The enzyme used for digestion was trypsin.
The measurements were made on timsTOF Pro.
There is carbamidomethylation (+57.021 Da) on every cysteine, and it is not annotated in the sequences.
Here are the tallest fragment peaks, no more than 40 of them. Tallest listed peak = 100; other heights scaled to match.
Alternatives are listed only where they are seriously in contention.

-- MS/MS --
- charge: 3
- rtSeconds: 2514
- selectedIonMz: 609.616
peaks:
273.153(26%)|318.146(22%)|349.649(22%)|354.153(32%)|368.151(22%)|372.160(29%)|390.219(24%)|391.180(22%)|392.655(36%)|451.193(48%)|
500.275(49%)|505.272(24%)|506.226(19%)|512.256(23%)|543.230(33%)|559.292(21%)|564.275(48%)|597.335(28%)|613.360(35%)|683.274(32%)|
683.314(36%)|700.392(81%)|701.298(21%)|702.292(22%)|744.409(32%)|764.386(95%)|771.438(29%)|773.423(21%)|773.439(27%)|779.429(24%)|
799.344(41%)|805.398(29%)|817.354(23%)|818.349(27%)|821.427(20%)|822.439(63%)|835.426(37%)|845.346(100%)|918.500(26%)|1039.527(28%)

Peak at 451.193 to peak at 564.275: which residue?
The match is leucine or isoleucine (L/I): gap 113.082, residue mass 113.084.

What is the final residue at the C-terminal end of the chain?
R, that is, arginine.

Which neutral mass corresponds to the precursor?
Taking the proton mass 1.00728 off the m/z and then multiplying by 3 gives 1825.826 Da.

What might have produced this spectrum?
HSFGGGTGSGFASLLM(+15.99)ER
Conf.: confident, 99%

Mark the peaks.
| m/z | ion |
|---|---|
| 354.153 | b3-H2O |
| 372.160 | b3 |
| 451.193 | y3 |
| 500.275 | y4-CH4SO |
| 543.230 | b6 |
| 564.275 | y4 |
| 613.360 | y5-CH4SO |
| 683.274 | b8-H2O |
| 700.392 | y6-CH4SO |
| 701.298 | b8 |
| 764.386 | y6 |
| 817.354 | a10 |
| 835.426 | y7 |
| 845.346 | b10 |
| 918.500 | y8-CH4SO |
| 1039.527 | y9 |

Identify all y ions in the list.
y3, y4, y6, y7 and y9.

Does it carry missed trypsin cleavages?
None were missed.

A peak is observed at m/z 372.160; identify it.
The m/z 372.160 peak is b3, meaning the first 3 residues (HSF), charge 1+.

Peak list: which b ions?
b3, b6, b8 and b10.